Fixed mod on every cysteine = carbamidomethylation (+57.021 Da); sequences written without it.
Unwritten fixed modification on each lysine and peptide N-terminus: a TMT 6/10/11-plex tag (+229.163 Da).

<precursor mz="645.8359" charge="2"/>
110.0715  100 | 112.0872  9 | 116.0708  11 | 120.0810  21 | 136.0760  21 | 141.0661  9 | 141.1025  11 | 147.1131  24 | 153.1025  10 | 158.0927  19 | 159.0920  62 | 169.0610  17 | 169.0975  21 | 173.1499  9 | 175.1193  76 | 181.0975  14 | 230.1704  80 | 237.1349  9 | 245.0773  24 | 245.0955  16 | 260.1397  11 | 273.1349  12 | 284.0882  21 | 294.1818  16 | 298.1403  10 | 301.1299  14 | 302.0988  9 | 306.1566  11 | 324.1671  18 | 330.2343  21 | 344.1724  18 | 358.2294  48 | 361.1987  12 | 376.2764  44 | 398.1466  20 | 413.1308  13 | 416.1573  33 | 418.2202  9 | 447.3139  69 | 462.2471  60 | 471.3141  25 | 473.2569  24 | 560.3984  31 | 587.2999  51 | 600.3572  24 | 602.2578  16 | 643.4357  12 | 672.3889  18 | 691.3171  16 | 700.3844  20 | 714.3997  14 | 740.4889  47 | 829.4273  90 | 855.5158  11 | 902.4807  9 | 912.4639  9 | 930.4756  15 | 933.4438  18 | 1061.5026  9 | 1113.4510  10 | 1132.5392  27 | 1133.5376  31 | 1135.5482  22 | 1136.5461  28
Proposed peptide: QLENDTWR (prob. 99%)
Modifications: only the fixed ones
Calculated mass: 1289.6567 Da
Mass error: +0.4 ppm
Explained intensity: 39%
Cleavages seen: 7 of 7
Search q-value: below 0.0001
Source protein: Filamin-A (cher, Q9VEN1)
Residues: 409-416
Taxon: Drosophila melanogaster
Precursor neutral mass: 1289.657 Da
Peak annotations: immonium R-NH3 112.0872, y1-NH3 158.0927, immonium W 159.0920, y1 175.1193, tag ion 230.1704, a1 330.2343, y2-NH3 344.1724, b1 358.2294, y2 361.1987, y3 462.2471, b2 471.3141, b3 600.3572, y5 691.3171, b4 714.3997, b5 829.4273, a6 902.4807, b6-H2O 912.4639, b6 930.4756, y7 933.4438

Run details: Sampled organism(s): Drosophila melanogaster. Sample conditions: extract: iPOND streptavidin pull-down of EdU-labelled nascent chromatin; multiplexed conditions: EdU pulse and thymidine chase replicates. Enzymatic digestion was performed using trypsin. Method used for fragmentation: HCD.